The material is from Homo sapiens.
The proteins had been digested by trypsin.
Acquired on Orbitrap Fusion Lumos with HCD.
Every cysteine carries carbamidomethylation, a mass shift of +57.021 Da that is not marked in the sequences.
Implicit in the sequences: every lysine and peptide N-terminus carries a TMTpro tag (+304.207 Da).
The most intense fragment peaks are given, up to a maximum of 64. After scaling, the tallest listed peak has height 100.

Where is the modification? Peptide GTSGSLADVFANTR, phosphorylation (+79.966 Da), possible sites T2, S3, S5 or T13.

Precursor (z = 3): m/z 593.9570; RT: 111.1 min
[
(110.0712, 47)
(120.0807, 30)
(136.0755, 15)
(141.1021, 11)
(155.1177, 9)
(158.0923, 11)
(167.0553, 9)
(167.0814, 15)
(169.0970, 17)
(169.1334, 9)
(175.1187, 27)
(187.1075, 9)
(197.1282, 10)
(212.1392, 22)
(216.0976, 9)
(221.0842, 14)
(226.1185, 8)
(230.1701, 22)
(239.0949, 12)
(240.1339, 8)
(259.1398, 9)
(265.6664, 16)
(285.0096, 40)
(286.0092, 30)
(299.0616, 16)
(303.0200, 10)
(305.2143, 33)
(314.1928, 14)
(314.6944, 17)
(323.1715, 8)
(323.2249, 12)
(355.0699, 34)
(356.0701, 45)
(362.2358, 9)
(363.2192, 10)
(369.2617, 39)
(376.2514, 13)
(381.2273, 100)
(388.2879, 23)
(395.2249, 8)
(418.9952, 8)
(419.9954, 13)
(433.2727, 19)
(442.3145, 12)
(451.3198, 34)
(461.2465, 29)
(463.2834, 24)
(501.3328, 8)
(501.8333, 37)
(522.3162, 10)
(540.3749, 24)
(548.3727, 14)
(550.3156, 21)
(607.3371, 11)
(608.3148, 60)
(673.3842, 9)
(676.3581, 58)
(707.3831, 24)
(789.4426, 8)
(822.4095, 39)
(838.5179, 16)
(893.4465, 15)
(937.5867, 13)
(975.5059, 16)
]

The answer is S5, corresponding to GTSGS[+79.9663]LADVFANTR. Compatible with b3 at 550.3156 and b4 at 607.3371: S5. Not compatible: S3. Putting the modification on S5 matches b2 at 463.2834, b3 at 550.3156 and b4 at 607.3371; putting it on T2 does not. S5, not T13, is consistent with y4 at 461.2465, y5 at 608.3148 and y7 at 822.4095.

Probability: 0.99
Fragment assignments: {"120.0807": "imm F", "158.0923": "y1-NH3", "175.1187": "y1", "259.1398": "y2-NH3", "305.2143": "cleaved tag", "362.2358": "b1", "461.2465": "y4", "463.2834": "b2", "522.3162": "a3", "550.3156": "b3", "607.3371": "b4", "608.3148": "y5", "676.3581": "b5-H3PO4", "707.3831": "y6", "789.4426": "b6-H3PO4", "822.4095": "y7", "893.4465": "y8", "975.5059": "b8-H3PO4"}